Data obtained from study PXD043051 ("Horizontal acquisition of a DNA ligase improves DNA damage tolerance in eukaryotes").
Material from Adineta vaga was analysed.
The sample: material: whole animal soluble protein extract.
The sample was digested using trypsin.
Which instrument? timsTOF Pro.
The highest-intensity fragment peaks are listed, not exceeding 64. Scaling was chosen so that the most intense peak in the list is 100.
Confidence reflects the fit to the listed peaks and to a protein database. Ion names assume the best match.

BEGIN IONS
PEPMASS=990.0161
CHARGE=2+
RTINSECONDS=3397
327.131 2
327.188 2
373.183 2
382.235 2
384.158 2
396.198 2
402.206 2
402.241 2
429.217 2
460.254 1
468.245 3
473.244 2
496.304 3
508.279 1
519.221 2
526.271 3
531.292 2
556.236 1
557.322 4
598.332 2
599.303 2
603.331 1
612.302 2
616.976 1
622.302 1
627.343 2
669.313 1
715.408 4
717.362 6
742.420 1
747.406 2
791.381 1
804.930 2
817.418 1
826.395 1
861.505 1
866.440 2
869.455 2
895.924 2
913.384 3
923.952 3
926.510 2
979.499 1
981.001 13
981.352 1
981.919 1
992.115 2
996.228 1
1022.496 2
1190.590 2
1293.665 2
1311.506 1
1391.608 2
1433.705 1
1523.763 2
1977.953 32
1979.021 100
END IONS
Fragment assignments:
m/z 1979.021: parent
m/z 981.001: parent-H2O++
m/z 715.408: y6
m/z 402.241: y3
m/z 747.406: y13++
m/z 531.292: y4
m/z 804.930: y14++
m/z 599.303: b5
m/z 1022.496: b9
Potential peptides:
* ELQDLASQHELIAENIR (very low)
* ELQDIASQHEIIAENLR (very low)
* EIQDIASQHEIIAENLR (very low)
Precursor neutral mass: 1978.018 Da